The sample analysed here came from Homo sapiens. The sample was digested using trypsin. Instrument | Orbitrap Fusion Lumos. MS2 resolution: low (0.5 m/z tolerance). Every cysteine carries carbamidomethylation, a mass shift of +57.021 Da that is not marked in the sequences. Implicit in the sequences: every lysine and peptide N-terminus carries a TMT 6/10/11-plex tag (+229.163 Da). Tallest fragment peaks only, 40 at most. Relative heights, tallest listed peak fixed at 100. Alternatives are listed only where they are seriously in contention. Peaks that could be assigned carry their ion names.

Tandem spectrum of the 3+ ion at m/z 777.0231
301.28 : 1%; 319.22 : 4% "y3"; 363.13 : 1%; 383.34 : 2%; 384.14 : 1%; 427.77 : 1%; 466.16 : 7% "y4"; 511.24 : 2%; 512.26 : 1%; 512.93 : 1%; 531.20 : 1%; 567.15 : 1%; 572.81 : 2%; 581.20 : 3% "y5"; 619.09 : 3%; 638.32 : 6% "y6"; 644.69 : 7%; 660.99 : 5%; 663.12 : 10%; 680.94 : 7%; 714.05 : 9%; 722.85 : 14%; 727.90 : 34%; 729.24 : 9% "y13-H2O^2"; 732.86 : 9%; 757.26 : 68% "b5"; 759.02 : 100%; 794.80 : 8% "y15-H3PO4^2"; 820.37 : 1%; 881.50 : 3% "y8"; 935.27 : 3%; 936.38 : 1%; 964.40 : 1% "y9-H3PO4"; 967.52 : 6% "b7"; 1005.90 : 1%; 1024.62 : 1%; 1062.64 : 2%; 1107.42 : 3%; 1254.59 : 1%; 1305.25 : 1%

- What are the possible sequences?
  ADDLLPLGDQT[Phospho]QDGDFGSR [99%]